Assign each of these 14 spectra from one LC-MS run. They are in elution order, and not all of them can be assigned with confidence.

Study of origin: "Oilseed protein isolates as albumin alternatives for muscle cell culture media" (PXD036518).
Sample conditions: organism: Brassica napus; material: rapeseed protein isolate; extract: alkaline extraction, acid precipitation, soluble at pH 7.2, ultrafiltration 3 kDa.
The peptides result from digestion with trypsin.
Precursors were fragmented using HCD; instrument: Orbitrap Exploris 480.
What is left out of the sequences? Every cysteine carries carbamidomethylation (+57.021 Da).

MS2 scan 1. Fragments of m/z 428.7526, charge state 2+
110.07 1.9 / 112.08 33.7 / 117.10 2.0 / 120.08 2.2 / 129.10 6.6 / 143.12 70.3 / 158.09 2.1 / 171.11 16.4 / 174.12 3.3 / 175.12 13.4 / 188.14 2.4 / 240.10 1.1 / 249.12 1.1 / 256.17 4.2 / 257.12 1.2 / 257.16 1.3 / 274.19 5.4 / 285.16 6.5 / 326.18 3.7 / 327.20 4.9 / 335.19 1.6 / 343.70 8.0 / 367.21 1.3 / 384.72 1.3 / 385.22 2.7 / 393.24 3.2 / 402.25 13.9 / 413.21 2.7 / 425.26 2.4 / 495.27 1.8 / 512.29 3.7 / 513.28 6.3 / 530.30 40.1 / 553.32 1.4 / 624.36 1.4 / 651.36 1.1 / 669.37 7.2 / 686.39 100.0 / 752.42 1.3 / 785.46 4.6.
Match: AVK[Formyl]QQVR
Chance of being right: 90%
Assigned peaks:
- y5, 686.39
- a2, 143.12
- y4, 530.30
- b2, 171.11
- y3, 402.25
- y1, 175.12
- y5(2+), 343.70
- y5-NH3, 669.37
- int K[Formyl]Q, 285.16
- y4-NH3, 513.28
- y2, 274.19
- b3, 327.20
- y6, 785.46
- int VK[Formyl], 256.17
- y4-H2O, 512.29
- y6(2+), 393.24
- y3-NH3, 385.22
- int K[Formyl]QQ, 413.21
- y1-NH3, 158.09
- y5-NH3(2+), 335.19
- y2-NH3, 257.16
- y6-NH3(2+), 384.72
- int QQ, 257.12

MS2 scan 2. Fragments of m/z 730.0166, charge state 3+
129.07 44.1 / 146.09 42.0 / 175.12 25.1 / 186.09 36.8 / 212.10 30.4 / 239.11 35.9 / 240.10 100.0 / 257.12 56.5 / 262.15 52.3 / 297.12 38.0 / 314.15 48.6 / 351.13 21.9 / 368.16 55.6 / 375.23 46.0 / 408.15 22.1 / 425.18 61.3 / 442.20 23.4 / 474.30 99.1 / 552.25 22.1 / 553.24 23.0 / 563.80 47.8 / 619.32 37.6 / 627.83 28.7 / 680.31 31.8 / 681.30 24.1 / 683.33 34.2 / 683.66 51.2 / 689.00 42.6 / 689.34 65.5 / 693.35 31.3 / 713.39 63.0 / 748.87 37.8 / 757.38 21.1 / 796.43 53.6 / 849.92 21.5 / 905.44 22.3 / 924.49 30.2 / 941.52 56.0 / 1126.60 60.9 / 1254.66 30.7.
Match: unknown

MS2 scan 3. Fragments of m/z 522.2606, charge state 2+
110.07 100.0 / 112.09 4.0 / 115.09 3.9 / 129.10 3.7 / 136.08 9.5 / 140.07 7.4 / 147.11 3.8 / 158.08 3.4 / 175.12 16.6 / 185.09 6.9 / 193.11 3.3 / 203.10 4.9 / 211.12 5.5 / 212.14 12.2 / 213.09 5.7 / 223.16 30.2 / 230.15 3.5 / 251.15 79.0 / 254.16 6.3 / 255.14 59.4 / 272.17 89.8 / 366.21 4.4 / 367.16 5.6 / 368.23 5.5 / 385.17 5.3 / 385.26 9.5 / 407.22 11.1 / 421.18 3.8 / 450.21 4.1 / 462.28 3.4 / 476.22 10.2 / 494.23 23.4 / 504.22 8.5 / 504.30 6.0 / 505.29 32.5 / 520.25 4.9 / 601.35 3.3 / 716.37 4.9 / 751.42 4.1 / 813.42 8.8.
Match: ETPDAHVFK
Chance of being right: 70%
Assigned peaks:
- immonium H, 110.07
- y7(2+), 407.22
- y7, 813.42
- b2-H2O, 213.09
- int TPDA, 385.17
- int PDAHV, 520.25
- a2, 203.10
- y6, 716.37
- int PDAH, 421.18
- y1, 147.11
- y1-H2O, 129.10
- y5, 601.35

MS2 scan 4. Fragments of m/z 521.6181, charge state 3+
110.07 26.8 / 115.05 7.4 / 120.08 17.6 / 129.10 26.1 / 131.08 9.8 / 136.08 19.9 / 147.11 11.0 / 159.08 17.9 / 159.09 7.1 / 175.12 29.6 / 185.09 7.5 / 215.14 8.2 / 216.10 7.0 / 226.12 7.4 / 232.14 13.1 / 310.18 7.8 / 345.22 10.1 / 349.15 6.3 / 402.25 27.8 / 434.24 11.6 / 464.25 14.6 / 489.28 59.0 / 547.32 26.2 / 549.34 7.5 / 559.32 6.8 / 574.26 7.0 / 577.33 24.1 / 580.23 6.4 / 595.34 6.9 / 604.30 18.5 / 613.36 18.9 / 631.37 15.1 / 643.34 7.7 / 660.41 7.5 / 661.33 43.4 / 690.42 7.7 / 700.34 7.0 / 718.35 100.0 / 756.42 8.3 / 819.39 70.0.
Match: GK[Hex]VALITGGDSGIGR
Chance of being right: 90%
Assigned peaks:
- y8, 718.35
- y9, 819.39
- y5, 489.28
- y7, 661.33
- y1, 175.12
- y4, 402.25
- b5-H2O, 613.36
- y6, 604.30
- int TG, 159.08
- b5, 631.37
- y2, 232.14
- y3, 345.22
- int TG-CO, 131.08
- int IT, 215.14
- int GG, 115.05
- int TGG, 216.10
- y8-H2O, 700.34

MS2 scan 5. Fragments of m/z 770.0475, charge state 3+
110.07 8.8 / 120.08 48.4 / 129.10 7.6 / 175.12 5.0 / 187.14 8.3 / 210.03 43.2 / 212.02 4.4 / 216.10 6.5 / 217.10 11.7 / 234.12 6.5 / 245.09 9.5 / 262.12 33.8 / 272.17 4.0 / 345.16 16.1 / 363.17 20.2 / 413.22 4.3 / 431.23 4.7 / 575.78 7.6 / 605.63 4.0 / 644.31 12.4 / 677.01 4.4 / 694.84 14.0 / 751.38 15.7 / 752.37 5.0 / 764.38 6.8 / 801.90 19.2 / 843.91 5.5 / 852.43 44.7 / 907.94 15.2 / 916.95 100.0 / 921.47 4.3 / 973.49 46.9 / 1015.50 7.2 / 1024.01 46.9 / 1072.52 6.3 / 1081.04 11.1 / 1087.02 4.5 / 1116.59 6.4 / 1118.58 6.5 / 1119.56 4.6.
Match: FNTIETTLTHSSGP[Oxidation]ASYGRPR
Chance of being right: 60%
Also possible: FNTIETTLTH[Oxidation]SSGPASYGRPR [10%]
Assigned peaks, assuming the first:
- y17(2+), 916.95
- immonium F, 120.08
- y19(2+), 1024.01
- y18(2+), 973.49
- y16(2+), 852.43
- b2, 262.12
- b3, 363.17
- y15(2+), 801.90
- b3-H2O, 345.16
- y14(2+), 751.38
- y17-H2O(2+), 907.94
- y13(2+), 694.84
- y12(2+), 644.31
- y20(2+), 1081.04
- b2-NH3, 245.09
- immonium H, 110.07
- y11(2+), 575.78
- y19-NH3(2+), 1015.50
- precursor-NH3(3+), 764.38
- a2, 234.12
- int NT, 216.10
- y20-NH3(2+), 1072.52
- y16-NH3(2+), 843.91
- y1, 175.12
- y2, 272.17

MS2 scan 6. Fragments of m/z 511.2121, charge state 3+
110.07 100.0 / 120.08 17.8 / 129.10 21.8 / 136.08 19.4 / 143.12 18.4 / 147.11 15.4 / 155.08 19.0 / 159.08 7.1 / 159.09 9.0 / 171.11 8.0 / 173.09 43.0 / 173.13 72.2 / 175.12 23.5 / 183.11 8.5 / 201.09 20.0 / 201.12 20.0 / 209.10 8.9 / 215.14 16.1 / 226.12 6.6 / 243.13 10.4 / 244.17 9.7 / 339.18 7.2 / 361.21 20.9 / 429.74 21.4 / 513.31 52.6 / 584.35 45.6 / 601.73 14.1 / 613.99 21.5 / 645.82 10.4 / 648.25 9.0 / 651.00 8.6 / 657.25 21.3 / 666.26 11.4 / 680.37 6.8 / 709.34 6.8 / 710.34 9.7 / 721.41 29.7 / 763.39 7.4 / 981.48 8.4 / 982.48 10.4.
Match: SIEAVYDDDQNPK + a calcium ion in place of two protons (+37.947 Da) (site open)
Chance of being right: 40%
Assigned peaks:
- a2, 173.13
- y1-H2O, 129.10
- y11-H2O(2+), 657.25
- b2, 201.12
- immonium Y, 136.08
- y1, 147.11
- y10(2+), 601.73
- y11(2+), 666.26
- y2, 244.17
- b2-H2O, 183.11

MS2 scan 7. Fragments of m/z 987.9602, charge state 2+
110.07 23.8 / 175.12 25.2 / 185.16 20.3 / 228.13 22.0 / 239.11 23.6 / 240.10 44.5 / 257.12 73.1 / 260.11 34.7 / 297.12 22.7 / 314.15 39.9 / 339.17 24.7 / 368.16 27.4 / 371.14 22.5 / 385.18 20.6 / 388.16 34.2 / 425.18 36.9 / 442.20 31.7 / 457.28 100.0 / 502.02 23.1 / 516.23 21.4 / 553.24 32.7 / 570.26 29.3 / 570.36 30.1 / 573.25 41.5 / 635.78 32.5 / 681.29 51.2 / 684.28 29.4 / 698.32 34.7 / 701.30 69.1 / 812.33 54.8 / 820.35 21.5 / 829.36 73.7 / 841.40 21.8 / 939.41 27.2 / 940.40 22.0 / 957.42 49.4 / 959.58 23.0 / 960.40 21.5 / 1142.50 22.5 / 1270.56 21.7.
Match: QQQGQQMQGQQMQQVIS
Chance of being right: 99%
Assigned peaks:
- b7, 829.36
- b2, 257.12
- b7-NH3, 812.33
- b6-NH3, 681.29
- b8, 957.42
- b2-NH3, 240.10
- int QQG, 314.15
- b4-NH3, 425.18
- b6, 698.32
- int QM, 260.11
- int QQM, 388.16
- b5-NH3, 553.24
- b4, 442.20
- b5, 570.26
- b3-NH3, 368.16
- b8-H2O, 939.41
- b2-H2O, 239.11
- b10, 1142.50
- b8-NH3, 940.40
- int QV, 228.13
- b11, 1270.56
- int QQMQ, 516.23
- b3, 385.18

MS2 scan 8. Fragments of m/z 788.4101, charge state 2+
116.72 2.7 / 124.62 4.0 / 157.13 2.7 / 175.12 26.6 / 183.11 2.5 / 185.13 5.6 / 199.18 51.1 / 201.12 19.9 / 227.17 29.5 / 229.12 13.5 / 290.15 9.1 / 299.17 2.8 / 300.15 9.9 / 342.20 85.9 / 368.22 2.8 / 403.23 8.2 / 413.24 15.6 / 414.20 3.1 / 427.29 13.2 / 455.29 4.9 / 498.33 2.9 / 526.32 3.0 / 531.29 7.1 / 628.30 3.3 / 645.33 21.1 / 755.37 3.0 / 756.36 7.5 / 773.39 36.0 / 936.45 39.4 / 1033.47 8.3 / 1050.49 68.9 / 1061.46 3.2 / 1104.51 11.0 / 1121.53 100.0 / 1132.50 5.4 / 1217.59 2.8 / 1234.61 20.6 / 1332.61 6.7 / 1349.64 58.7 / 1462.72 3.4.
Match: LLDIANYQNQLDR
Chance of being right: 99%
Assigned peaks:
- y9, 1121.53
- b3, 342.20
- y8, 1050.49
- y11, 1349.64
- a2, 199.18
- y7, 936.45
- y6, 773.39
- b2, 227.17
- y1, 175.12
- y5, 645.33
- y10, 1234.61
- int LD-CO, 201.12
- int LDIA, 413.24
- int LD, 229.12
- a4, 427.29
- y9-NH3, 1104.51
- int DIA, 300.15
- y2, 290.15
- y8-NH3, 1033.47
- y3, 403.23
- y6-NH3, 756.36
- y4, 531.29
- y11-NH3, 1332.61
- int IA, 185.13
- b4, 455.29
- y12, 1462.72
- y5-NH3, 628.30
- int DIAN, 414.20
- b5, 526.32
- y6-H2O, 755.37
- a5, 498.33
- int IAN, 299.17
- y10-NH3, 1217.59
- int IA-CO, 157.13

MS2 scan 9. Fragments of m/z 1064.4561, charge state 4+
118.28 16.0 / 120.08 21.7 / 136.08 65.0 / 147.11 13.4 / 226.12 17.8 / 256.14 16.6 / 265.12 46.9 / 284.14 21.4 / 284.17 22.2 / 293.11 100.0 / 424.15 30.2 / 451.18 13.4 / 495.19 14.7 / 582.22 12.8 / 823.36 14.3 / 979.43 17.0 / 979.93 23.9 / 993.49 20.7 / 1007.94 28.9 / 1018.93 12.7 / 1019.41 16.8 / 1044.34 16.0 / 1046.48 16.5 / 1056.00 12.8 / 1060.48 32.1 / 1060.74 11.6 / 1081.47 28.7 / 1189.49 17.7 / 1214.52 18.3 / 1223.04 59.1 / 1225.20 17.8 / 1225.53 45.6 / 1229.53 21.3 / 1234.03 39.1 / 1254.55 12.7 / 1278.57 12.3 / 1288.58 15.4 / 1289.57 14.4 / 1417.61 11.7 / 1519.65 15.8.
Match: YEMASPYTFQGEQQQPWFGPGQEEEVEEEMSGQVHK and a potassium ion in place of a proton (+37.956 Da), position not fixed by the fragments
Chance of being right: 40%
Assigned peaks:
- b2, 293.11
- immonium Y, 136.08
- a2, 265.12
- y31(3+) iso1, 1225.53
- y21(2+), 1234.03
- b3, 424.15
- y2, 284.17
- immonium F, 120.08
- int PW, 284.14
- y31(3+), 1225.20
- int QP, 226.12
- int PW-CO, 256.14
- b4, 495.19
- y1, 147.11
- b5, 582.22

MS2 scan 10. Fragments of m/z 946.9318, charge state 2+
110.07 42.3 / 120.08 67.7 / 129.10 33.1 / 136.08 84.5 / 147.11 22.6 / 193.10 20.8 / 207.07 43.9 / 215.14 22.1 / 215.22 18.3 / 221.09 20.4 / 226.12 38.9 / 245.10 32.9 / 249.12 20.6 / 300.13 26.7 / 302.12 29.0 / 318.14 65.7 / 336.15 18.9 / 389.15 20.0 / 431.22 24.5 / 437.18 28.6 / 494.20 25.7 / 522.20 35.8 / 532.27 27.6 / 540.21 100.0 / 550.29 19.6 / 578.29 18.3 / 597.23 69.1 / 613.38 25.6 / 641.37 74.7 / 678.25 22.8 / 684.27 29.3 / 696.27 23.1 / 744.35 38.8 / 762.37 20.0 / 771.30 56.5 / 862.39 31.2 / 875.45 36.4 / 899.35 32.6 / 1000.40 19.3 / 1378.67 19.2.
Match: FSTLETTLTQSSGPM[Oxidation]GYG
Chance of being right: 85%
Assigned peaks:
- y5, 540.21
- immonium Y, 136.08
- y6, 597.23
- immonium F, 120.08
- b3-H2O, 318.14
- y8, 771.30
- b8-H2O, 875.45
- int PM[Oxidation], 245.10
- y9, 899.35
- y7, 684.27
- int GPM[Oxidation], 302.12
- b4-H2O, 431.22
- int TL, 215.14
- y2-H2O, 221.09
- int SGPM[Oxidation], 389.15
- b7-H2O, 762.37
- a5, 550.29
- y10, 1000.40
- b3, 336.15
- b5, 578.29

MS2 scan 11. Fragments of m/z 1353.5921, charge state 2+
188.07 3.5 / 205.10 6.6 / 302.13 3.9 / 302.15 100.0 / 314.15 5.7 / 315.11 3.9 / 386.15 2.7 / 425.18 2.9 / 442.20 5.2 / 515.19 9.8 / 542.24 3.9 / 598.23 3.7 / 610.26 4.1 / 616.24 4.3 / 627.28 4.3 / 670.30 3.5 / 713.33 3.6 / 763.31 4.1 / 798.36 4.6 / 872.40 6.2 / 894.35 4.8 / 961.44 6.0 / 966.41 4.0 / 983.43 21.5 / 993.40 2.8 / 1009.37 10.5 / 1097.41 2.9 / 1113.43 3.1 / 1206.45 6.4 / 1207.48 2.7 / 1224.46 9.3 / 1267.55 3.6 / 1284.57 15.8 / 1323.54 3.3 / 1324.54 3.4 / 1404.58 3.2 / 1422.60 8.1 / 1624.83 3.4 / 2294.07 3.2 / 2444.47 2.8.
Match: VVPGCAETFMDSQPMQGQQQGQPW
Chance of being right: 60%
Assigned peaks:
- y2, 302.15
- y11, 1284.57
- int PGCAE, 515.19
- b13, 1422.60
- y1, 205.10
- b9, 961.44
- int QGQ, 314.15
- int QGQQ, 442.20
- int PGCAET, 616.24
- int PGC, 315.11
- b7, 713.33
- y11-NH3, 1267.55
- int PMQGQQ, 670.30
- b13-H2O, 1404.58

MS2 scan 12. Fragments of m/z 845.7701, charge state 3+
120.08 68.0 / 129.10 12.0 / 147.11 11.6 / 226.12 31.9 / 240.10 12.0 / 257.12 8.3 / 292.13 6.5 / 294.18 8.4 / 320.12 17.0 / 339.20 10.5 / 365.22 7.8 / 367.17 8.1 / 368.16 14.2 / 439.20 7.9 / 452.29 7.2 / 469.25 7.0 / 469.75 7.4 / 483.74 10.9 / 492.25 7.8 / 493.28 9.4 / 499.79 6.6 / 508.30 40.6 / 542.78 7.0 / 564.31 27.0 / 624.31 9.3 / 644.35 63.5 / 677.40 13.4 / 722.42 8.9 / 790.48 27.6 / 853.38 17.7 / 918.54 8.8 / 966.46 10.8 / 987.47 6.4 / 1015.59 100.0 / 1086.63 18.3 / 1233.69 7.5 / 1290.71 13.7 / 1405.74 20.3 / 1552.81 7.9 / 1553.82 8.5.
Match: QQQKQN[Deamidated]NIFN[Deamidated]GFAPQILAQAFK
Chance of being right: 50%
Also possible: QQQKQNN[Deamidated]IFN[Deamidated]GFAPQILAQAFK [25%]; QQQKQ[Deamidated]NNIFN[Deamidated]GFAPQILAQAFK [20%]
Assigned peaks, assuming the first:
- y9, 1015.59
- immonium F, 120.08
- y9(2+), 508.30
- int PQ, 226.12
- y7, 790.48
- y5, 564.31
- y13, 1405.74
- y10, 1086.63
- b7-NH3, 853.38
- int FN[Deamidated]G, 320.12
- b3-NH3, 368.16
- y12, 1290.71
- y6, 677.40
- y1-H2O, 129.10
- b2-NH3, 240.10
- y1, 147.11
- b8-NH3(2+), 483.74
- b8-NH3, 966.46
- y6(2+), 339.20
- y4, 493.28
- b5-NH3, 624.31
- y8, 918.54
- y14 iso1, 1553.82
- y2, 294.18
- b2, 257.12
- b3-H2O, 367.17
- y14, 1552.81
- b8(2+), 492.25
- y3, 365.22
- y11, 1233.69
- int PQIL, 452.29
- y9-NH3(2+), 499.79

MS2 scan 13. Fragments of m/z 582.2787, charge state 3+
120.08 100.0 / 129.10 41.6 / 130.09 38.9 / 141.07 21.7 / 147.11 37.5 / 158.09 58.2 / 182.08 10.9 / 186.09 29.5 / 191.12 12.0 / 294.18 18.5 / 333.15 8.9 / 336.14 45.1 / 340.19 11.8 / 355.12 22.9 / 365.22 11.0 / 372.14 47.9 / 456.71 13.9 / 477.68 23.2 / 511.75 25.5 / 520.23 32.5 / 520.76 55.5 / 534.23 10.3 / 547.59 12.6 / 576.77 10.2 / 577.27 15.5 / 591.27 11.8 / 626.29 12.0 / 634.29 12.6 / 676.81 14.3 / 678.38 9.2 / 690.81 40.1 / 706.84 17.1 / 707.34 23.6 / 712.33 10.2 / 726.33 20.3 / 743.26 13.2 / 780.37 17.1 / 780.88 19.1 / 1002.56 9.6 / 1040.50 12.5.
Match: NAFSGIDPNIIAEAFK, carrying a calcium ion in place of two protons (+37.947 Da) at an undetermined site
Chance of being right: 40%
Assigned peaks:
- immonium F, 120.08
- a2, 158.09
- y1-H2O, 129.10
- y1-NH3, 130.09
- y1, 147.11
- b2, 186.09
- y13(2+) iso1, 707.34
- y14(2+) iso1, 780.88
- y2, 294.18
- y13(2+), 706.84
- y14(2+), 780.37
- b7, 743.26
- y3, 365.22
- y9, 1002.56
- y6, 678.38
- b3, 333.15

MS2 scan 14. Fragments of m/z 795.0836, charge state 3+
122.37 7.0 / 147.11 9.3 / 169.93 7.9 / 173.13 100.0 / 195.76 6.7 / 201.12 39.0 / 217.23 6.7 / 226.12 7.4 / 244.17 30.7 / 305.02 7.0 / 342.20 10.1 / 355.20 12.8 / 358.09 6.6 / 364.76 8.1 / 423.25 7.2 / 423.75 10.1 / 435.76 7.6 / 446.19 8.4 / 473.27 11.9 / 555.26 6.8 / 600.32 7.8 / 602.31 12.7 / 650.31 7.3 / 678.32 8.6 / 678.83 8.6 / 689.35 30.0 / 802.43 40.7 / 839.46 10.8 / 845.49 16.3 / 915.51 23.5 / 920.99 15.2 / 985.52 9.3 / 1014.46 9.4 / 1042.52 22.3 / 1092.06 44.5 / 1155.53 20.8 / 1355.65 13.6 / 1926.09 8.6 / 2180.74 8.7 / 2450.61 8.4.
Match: TVVDQYGQTILDLLLSETQPK + a sodium ion in place of a proton (+21.982 Da) (site open)
Chance of being right: 90%
Assigned peaks:
- a2, 173.13
- y19(2+), 1092.06
- y7, 802.43
- b2, 201.12
- y2, 244.17
- y6, 689.35
- y8, 915.51
- y18(2+), 1042.52
- y16(2+), 920.99
- b12, 1355.65
- y3-NH3, 355.20
- y5, 602.31
- y4, 473.27
- y15(2+), 839.46
- y1, 147.11
- int SETQ, 446.19
- int QP, 226.12